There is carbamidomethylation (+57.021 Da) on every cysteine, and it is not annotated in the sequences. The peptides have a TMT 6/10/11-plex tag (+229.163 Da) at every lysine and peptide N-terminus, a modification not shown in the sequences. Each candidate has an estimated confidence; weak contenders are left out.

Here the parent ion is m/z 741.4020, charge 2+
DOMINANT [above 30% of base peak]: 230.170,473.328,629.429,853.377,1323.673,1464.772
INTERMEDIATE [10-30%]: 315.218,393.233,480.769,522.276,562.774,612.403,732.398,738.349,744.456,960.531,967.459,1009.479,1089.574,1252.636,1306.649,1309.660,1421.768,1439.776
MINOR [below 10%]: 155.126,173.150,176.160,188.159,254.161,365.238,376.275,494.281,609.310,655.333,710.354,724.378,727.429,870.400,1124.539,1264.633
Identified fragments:
376.275	y1 +K
473.328	y2 +P
629.429	y3 +R
744.456	y4 +D
960.531	y6 +SE
480.769	y6 2+
1089.574	y7 +E
393.233	b1 +Y
522.276	b2 +E
609.310	b3 +S
738.349	b4 +E
853.377	b5 +D
1009.479	b6 +R
612.403	y3-NH3
727.429	y4-NH3
365.238	a1
494.281	a2
710.354	a4
732.398	prec-H2O 2+
254.161	int. RP
230.170	whole tag
Top hit: YESEDRPK, confident
Calculated monoisotopic mass: 1480.7928 Da
Error: -2.2 ppm
Bonds covered: 7 of 7
Measured neutral mass: 1480.789 Da

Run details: The sample was taken from Staphylococcus aureus. Conditions of this sample: tmt mix: ticagrelor doses and temperatures (2D thermal proteome profiling). Proteins were digested with trypsin. Instrument = Q Exactive.